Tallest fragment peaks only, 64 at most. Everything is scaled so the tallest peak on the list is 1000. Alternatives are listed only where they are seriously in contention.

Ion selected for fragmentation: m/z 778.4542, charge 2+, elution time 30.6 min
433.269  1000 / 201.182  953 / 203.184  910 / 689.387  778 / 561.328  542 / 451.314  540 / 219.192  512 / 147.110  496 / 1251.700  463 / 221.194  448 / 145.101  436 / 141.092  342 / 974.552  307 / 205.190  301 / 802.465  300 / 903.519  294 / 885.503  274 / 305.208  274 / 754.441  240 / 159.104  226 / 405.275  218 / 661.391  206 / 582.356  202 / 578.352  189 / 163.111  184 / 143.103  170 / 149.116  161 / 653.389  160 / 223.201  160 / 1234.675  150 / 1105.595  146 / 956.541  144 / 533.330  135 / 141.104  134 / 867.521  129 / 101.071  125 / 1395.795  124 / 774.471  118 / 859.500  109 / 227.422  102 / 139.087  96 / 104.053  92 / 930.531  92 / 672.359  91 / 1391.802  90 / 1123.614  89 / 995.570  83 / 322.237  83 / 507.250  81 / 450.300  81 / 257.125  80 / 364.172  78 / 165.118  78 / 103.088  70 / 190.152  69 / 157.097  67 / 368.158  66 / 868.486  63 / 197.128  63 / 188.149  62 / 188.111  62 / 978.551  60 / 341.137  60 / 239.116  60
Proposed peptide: [iTRAQ8plex]-QQQLTAMK[iTRAQ8plex] (confidence 99%)
Modifications: an iTRAQ 8-plex tag on the N-terminus and an iTRAQ 8-plex tag on K8 | Theoretical neutral mass: 1554.9013 Da | Mass error: -4.8 ppm | Observed mass: 1554.894 Da
Peak identities: 101.071 immonium Q | 104.053 immonium M | 257.125 int(QQ) | 405.275 a1 | 433.269 b1 | 451.314 y1 | 533.330 a2 | 561.328 b2 | 582.356 y2 | 653.389 y3 | 661.391 a3 | 672.359 b3-NH3 | 689.387 b3 | 754.441 y4 | 774.471 a4 | 802.465 b4 | 867.521 y5 | 885.503 b5-H2O | 903.519 b5 | 956.541 b6-H2O | 974.552 b6 | 978.551 y6-NH3 | 995.570 y6 | 1105.595 b7

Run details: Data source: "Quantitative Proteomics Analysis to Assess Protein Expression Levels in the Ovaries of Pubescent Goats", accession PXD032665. The origin of the sample is Capra hircus. Sample conditions: strain: Anhui white goat; material: ovary; itraq mix: prepubertal and pubertal ovaries. Digest: trypsin. Measured on Q Exactive HF.